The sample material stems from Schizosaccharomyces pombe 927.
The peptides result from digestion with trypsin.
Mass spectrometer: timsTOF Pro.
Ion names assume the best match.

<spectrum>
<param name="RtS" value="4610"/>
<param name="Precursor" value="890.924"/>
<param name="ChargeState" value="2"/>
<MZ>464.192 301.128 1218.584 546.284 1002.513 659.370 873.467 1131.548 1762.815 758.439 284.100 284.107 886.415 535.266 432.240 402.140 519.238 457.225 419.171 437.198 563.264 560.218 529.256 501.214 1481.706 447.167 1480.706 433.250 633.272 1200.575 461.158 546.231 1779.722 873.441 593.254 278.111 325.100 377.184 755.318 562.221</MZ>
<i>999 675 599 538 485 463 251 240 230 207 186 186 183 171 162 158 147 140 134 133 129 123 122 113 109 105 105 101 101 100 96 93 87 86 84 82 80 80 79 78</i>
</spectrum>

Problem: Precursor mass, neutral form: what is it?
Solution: The m/z less the proton mass (1.00728), all multiplied by 2, is 1779.833 Da.

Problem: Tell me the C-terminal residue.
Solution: K, that is, lysine.

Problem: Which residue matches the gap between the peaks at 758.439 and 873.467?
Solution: Gap of 115.028 observed, consistent with residue mass 115.027 for aspartate (D).

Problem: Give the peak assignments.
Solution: 432.24 [y4], 546.28 [y5 +N], 659.37 [y6 +L], 758.44 [y7 +V], 873.47 [y8 +D], 1002.51 [y9 +E], 1131.55 [y10 +E], 1218.58 [y11 +S], 1480.71 [y13 +YV], 301.13 [b2 +WN], 464.19 [b3 +Y], 563.26 [b4 +V], 529.26 [y5-NH3], 1200.58 [y11-H2O], 284.10 [b2-NH3], 447.17 [b3-NH3], 546.23 [b4-NH3], 633.27 [b5-NH3], 535.27 [a4], 278.11 [internal NY], 377.18 [internal NYV], 457.23 [internal EDVL], 1481.71 [y13 isotope]

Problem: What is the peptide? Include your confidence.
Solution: {"WNYVSEEDVLNVDAK": "99%"}

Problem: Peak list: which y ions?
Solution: y4, y5, y6, y7, y8, y9, y10, y11 and y13.

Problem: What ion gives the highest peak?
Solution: Ion: b3. m/z: 464.192. Corresponds to the first 3 residues (WNY), charge 1+.

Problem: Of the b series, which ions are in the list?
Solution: b2, b3 and b4.